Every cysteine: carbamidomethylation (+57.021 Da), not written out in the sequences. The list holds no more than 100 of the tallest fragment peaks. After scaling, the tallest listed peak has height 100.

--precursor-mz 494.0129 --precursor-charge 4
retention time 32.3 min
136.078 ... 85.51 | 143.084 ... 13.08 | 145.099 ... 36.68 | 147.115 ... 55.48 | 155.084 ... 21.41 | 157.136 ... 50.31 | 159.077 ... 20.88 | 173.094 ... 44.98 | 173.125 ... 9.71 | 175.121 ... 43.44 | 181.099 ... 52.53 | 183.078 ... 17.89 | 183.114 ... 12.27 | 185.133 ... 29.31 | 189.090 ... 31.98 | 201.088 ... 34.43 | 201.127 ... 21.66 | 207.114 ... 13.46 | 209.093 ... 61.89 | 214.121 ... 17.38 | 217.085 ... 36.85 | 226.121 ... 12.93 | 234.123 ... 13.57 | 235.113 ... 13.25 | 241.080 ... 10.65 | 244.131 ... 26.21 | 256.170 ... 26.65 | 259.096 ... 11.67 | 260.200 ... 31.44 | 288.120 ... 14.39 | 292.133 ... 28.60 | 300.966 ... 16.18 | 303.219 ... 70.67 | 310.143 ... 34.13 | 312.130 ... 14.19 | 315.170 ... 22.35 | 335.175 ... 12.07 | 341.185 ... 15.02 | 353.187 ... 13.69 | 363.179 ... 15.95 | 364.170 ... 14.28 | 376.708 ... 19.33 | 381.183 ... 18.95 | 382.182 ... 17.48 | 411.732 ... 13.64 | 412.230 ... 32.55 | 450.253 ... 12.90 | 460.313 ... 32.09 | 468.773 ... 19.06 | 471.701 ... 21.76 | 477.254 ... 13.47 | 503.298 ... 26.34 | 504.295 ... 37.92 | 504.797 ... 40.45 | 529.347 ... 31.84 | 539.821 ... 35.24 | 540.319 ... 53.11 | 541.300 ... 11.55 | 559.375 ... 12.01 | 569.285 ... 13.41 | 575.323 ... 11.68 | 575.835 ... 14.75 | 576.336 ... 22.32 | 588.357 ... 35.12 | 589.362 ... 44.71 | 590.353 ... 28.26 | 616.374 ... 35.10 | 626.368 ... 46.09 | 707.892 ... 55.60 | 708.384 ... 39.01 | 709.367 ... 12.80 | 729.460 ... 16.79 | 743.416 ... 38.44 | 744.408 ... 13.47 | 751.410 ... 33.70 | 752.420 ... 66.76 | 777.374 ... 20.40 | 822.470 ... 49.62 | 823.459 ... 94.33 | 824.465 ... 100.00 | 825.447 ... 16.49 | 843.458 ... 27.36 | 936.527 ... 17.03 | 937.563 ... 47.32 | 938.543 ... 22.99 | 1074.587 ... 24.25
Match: SEAEAPDKHGSASFVSLLK
Confidence: 0.85
Calculated mass: 1971.9902 Da; Mass error: +16.4 ppm; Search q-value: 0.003; Protein's organism: Homo sapiens; Observed mass: 1972.022 Da; Peptide ends: one end was not made by the enzyme; Stretches of unproven order: S1-E2, E4-A5, P6-H9, G10-L17
Peak labels: 147.115 = y(1) | 189.090 = a(2) | 217.085 = b(2) | 260.200 = y(2) | 288.120 = b(3) | 504.797 = y(10)²⁺ | 743.416 = y(14)²⁺ | 843.458 = y(16)²⁺

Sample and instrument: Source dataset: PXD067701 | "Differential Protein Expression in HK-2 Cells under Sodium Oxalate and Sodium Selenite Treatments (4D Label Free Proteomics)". Sample species: Homo sapiens. Recorded for this sample: strain: HK-2; material: cells; treatment: sodium oxalate. Digestion: trypsin. Acquisition details: instrument Q Exactive, fragmentation HCD.